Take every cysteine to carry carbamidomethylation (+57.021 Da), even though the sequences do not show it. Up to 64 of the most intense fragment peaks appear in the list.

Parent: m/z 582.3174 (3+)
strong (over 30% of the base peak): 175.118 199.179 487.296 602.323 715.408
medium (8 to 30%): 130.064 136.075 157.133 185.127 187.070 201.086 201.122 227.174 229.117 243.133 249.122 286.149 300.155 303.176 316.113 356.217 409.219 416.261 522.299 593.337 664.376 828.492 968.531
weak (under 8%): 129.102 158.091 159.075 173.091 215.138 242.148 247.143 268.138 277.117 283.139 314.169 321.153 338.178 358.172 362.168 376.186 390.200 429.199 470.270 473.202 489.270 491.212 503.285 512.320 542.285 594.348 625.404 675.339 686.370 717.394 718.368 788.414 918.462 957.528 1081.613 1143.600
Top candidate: LLEFVDAEIIDALQR
Posterior probability: 99%
Formula: C79H129N19O25
Error: -5.9 ppm
Bonds covered: 12 of 14
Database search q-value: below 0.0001
Order not fixed by the main ion series: D6-A7
Fragment ions: y(5) 602.323; y(4) 487.296; y(6) 715.408; y(1) 175.118; a(2) 199.179; b(2) 227.174; y(3) 416.261; y(2)-NH3 286.149; y(7) 828.492; b(3) 356.217; y(2) 303.176; int(LE) 243.133; int(DAE) 316.113; int(DA) 187.070; int(AL) 185.127; int(EF-CO) 249.122; int(ID) 229.117; int(ID-CO) 201.122; int(AL-CO) 157.133; int(AE) 201.086; int(IDA) 300.155; y(1)-NH3 158.091; int(AEI) 314.169; int(LE-CO) 215.138; int(DAEI) 429.199; y(10) 1143.600; int(DA-CO) 159.075; int(EFV-H2O) 358.172; b(4) 503.285; int(EF) 277.117; int(EFV) 376.186; int(LEF) 390.200; int(FV) 247.143; y(8) 957.528; b(7) 788.414; int(FVD) 362.168; y(4)-NH3 470.270; int(AE-CO) 173.091; y(12)-H2O++ 686.370; int(EFVD) 491.212; int(LQ) 242.148; int(LEFV) 489.270
Further peaks fit a co-eluting peptide: KGVVQILDDLAALAYR (3+, m/z 582.33): y(3) 409.219; b(5) 512.320; y(4) 522.299; y(5) 593.337; b(6) 625.404; y(6) 664.376

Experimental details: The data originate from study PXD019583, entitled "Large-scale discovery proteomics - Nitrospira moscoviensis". The biological source of the sample is Nitrospira moscoviensis. The digest was prepared with trypsin. MS/MS acquired on Q Exactive.